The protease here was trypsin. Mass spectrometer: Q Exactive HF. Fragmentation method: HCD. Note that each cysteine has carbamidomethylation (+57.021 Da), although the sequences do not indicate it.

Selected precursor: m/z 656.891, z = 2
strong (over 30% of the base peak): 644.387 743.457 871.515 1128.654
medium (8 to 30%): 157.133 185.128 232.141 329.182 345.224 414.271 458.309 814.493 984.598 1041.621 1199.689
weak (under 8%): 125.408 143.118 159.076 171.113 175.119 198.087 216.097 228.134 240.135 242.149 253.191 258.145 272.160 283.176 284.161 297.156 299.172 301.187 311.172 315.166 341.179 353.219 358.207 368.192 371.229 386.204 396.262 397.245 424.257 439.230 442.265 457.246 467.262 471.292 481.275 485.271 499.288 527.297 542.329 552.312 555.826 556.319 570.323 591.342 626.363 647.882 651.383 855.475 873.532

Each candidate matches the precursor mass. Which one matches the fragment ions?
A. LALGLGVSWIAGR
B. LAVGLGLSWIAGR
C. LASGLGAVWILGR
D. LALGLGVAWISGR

LASGLGAVWILGR, candidate C. Ion matches (b and y): 5 for A, 5 for B, 19 for C and 5 for D.

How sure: very high
Fragment assignments: 175.119 = y1, 232.141 = y2, 345.224 = y3, 458.309 = y4, 644.387 = y5, 743.457 = y6, 814.493 = y7, 871.515 = y8, 984.598 = y9, 1041.621 = y10, 1128.654 = y11, 1199.689 = y12, 185.128 = b2, 272.160 = b3, 329.182 = b4, 442.265 = b5, 499.288 = b6, 570.323 = b7, 855.475 = b9, 555.826 = y11-H2O²⁺, 556.319 = y11-NH3²⁺, 591.342 = y12-H2O²⁺, 311.172 = b4-H2O, 424.257 = b5-H2O, 481.275 = b6-H2O, 552.312 = b7-H2O, 651.383 = b8-H2O, 157.133 = a2, 301.187 = a4, 414.271 = a5, 471.292 = a6, 542.329 = a7, 647.882 = p-H2O²⁺, 143.118 = internal-GL-CO, 159.076 = internal-AS, 171.113 = internal-GL, 198.087 = internal-ASG-H2O, 216.097 = internal-ASG, 228.134 = internal-GLG, 240.135 = internal-SGL-H2O, 242.149 = internal-LGA, 258.145 = internal-SGL, 299.172 = internal-GLGA, 315.166 = internal-SGLG